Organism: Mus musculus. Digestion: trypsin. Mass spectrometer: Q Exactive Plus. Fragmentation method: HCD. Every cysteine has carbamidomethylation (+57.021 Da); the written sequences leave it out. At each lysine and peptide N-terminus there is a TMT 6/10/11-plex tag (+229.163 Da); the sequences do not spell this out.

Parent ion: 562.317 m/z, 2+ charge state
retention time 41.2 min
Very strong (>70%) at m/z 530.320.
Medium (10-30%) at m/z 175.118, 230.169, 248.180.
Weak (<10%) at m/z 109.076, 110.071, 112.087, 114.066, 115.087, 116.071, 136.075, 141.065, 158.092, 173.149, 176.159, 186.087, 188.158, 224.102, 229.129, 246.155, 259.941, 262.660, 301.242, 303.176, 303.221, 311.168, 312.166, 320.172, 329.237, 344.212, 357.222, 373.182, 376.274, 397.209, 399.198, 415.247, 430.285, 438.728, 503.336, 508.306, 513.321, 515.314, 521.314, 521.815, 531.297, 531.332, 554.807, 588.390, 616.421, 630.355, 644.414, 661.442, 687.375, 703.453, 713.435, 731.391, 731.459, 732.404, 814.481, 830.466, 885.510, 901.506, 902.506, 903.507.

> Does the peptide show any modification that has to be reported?
Affirmative: oxidation on M6.

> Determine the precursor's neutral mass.
1122.619 Da, the result of (m/z minus 1.00728) times 2.

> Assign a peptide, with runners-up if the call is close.
VTTISM[+15.9949]AR
How sure: secure, 99%

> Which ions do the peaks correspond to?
[(112.087, "immonium R-NH3"), (158.092, "y1-NH3+"), (175.118, "y1+"), (229.129, "y2-NH3+"), (230.169, "whole tag"), (246.155, "y2+"), (301.242, "a1+"), (329.237, "b1+"), (430.285, "b2+"), (503.336, "a3+"), (513.321, "b3-H2O+"), (530.320, "precursor-CH4SO++"), (531.332, "b3+"), (616.421, "a4+"), (630.355, "y6-CH4SO+"), (644.414, "b4+"), (713.435, "b5-H2O+"), (814.481, "b6-CH4SO+")]

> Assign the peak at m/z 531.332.
The peak at m/z 531.332 belongs to b3+, i.e. the first 3 residues (VTT), charge 1+.

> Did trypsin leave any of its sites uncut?
None.

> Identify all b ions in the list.
b1, b2, b3 and b4.

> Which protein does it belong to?
Protein virilizer homolog (Virma, A2AIV2), residues 999 to 1006.